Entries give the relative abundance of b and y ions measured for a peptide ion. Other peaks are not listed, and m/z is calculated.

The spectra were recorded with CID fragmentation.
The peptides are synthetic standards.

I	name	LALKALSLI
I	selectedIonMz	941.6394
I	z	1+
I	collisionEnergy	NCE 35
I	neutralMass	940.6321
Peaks
(810.5447 100) "b8"
(610.4286 27) "b6"
(697.4607 24) "b7"
(497.3446 8) "b5"
(757.5182 5) "y7"
(644.4341 5) "y6"
(426.3075 5) "b4"
(828.5553 2) "y8"
(298.2125 1) "b3"
(516.3392 1) "y5"
$$$$

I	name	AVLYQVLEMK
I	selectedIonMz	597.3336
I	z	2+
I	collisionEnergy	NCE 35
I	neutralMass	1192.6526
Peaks
(512.2808 100) "y8(2+)"
(787.4713 99) "b7"
(1023.5543 92) "y8"
(407.1959 88) "y3"
(910.4703 78) "y7"
(747.4069 41) "y6"
(575.3188 35) "b5"
(916.5139 30) "b8"
(520.2800 28) "y4"
(674.3872 24) "b6"
(619.3484 23) "y5"
(284.1969 22) "b3"
(278.1533 19) "y2"
(1047.5543 19) "b9"
(447.2602 14) "b4"
(171.1128 4) "b2"
(561.8150 4) "y9(2+)"
(455.7388 3) "y7(2+)"
(374.2071 1) "y6(2+)"
(1122.6228 1) "y9"
$$$$

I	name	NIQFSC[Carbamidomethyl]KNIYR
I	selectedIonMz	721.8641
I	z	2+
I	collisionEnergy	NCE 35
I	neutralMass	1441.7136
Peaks
(1087.5353 100) "y8"
(940.4669 82) "y7"
(608.3006 70) "y9(2+)"
(1215.5939 53) "y9"
(664.8427 36) "y10(2+)"
(565.3093 33) "y4"
(853.4349 29) "y6"
(356.1928 21) "b3"
(338.1823 17) "y2"
(693.4042 16) "y5"
(1105.5459 10) "b9"
(451.2664 10) "y3"
(544.2713 10) "y8(2+)"
(590.2933 9) "b5"
(503.2613 9) "b4"
(1268.6093 8) "b10"
(228.1343 6) "b2"
(992.4619 6) "b8"
(878.4189 3) "b7"
(750.3239 3) "b6"
(470.7371 3) "y7(2+)"
(427.2211 2) "y6(2+)"
(634.8082 1) "b10(2+)"
(553.2766 1) "b9(2+)"
(496.7346 1) "b8(2+)"
(347.2057 1) "y5(2+)"
(1328.6780 1) "y10"
$$$$

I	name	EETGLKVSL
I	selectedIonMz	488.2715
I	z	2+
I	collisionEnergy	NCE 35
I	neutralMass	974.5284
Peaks
(446.2973 100) "y4"
(219.1339 22) "y2"
(717.4505 16) "y7"
(359.2289 11) "y7(2+)"
(616.4028 10) "y6"
(318.2024 6) "y3"
(259.0925 5) "b2"
(559.3813 5) "y5"
(757.4091 5) "b7"
(360.1401 4) "b3"
(530.2457 4) "b5"
(844.4411 3) "b8"
(422.7242 2) "b8(2+)"
(658.3406 1) "b6"
(417.1616 1) "b4"
(423.7502 1) "y8(2+)"
(280.1943 1) "y5(2+)"
(846.4931 1) "y8"
(379.2082 1) "b7(2+)"
(132.1019 1) "y1"
$$$$

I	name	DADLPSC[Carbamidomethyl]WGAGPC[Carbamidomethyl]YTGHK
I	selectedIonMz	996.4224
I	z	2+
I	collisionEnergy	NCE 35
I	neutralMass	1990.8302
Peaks
(919.4091 100) "y8"
(1047.4677 93) "y10"
(845.8769 51) "y15(2+)"
(862.3876 44) "y7"
(1233.5470 39) "y11"
(1577.6624 29) "y14"
(302.0983 21) "b3"
(945.3771 21) "b8"
(1073.4357 17) "b10"
(442.2408 16) "y4"
(605.3042 14) "y5"
(341.1932 9) "y3"
(990.4462 9) "y9"
(415.1823 9) "b4"
(1393.5776 9) "y12"
(759.2978 8) "b7"
(1480.6096 8) "y13"
(1130.4572 8) "b11"
(697.2924 6) "y12(2+)"
(599.2672 4) "b6"
(617.2771 4) "y11(2+)"
(765.3348 3) "y6"
(524.2375 3) "y10(2+)"
(740.8085 2) "y13(2+)"
(512.2351 2) "b5"
(1651.6516 2) "b15"
(284.1717 2) "y2"
(1002.3986 2) "b9"
(1708.6730 1) "b16"
(1550.6039 1) "b14"
(1227.5099 1) "b12"
(1690.7465 1) "y15"
$$$$